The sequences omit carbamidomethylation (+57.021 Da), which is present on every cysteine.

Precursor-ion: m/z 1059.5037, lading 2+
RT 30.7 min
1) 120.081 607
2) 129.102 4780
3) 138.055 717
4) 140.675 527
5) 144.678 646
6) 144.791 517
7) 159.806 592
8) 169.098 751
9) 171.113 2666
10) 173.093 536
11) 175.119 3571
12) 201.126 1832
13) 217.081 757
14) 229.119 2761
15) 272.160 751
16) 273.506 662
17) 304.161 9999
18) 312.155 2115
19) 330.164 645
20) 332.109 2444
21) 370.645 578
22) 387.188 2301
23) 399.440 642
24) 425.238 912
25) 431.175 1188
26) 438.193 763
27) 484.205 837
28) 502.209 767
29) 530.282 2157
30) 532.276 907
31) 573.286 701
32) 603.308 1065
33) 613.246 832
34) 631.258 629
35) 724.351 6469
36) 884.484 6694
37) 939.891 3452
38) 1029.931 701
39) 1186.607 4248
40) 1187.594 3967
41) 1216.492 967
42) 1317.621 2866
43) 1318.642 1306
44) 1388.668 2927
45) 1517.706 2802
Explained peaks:
  175.119 y1
  304.161 y2
  532.276 y4
  603.308 y5
  884.484 y8
  1186.607 y11
  1317.621 y12
  1388.668 y13
  1517.706 y14
  171.113 b1
  272.160 b2
  387.188 b3
  502.209 b4
  484.205 b4-H2O
  1216.492 b11-H2O
  169.098 internal PA
  217.081 internal TD
  229.119 internal VE
  332.109 internal TDD
  431.175 internal TDDV
Call: (ac)-KTDDVEAMSSQPALALDER
Assignment confidence: secure, 99%
Could also be: none found
Calculated monoisotopic mass: 2116.9947 Da; Mass error: -0.9 ppm; Intensity explained: 58%; Bonds covered: 13 of 18; Species: Homo sapiens; Neutral mass: 2116.993 Da; Residues the ladder does not order: S9-Q11, P12-L14, L16-D17

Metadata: The sample originates from Homo sapiens. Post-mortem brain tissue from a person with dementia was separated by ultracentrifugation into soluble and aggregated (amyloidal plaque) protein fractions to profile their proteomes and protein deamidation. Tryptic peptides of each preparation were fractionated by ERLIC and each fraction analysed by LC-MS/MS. Sample details: run type: fraction series; material: post-mortem brain tissue; clinical group: dementia; fraction: ERLIC fraction 16. Enzymatic digestion was performed using trypsin. The spectra were recorded with HCD fragmentation.